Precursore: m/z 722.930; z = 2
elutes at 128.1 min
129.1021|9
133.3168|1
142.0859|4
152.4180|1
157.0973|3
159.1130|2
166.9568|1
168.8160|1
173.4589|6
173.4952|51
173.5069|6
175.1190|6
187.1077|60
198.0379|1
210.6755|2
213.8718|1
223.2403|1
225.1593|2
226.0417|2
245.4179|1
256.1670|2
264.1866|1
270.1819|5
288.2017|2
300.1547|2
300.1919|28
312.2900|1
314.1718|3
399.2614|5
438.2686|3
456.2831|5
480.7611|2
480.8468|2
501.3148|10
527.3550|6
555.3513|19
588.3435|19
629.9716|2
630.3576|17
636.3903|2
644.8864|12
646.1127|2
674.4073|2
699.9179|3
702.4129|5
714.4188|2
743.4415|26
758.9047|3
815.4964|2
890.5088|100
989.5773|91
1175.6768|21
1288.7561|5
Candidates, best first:
- GVLK[+58.0055]VFLENVIR (75%)
- something else (25%)
Observed mass: 1443.845 Da
Fragment annotation: a2 (129.1021), b2 (157.0973), y1 (175.1190), b3 (270.1819), y2 (288.2017), LK[+58.0055] internal (300.1919), VLK[+58.0055] internal (399.2614), b4-H2O (438.2686), b4 (456.2831), y4 (501.3148), a5 (527.3550), b5 (555.3513), y9 2+ (588.3435), y5 (630.3576), y10 2+ (644.8864), b6 (702.4129), p-NH3 2+ (714.4188), y6 (743.4415), b7 (815.4964), y7 (890.5088), y8 (989.5773), y9 (1175.6768), y10 (1288.7561)

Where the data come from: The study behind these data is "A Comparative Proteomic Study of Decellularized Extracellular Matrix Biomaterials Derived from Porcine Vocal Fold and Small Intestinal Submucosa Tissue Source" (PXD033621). Sampled organism(s): Sus scrofa. The sample: material: vocal fold; treatment: native (not decellularized). Enzyme: trypsin. Measurements were performed with Orbitrap Fusion as the instrument.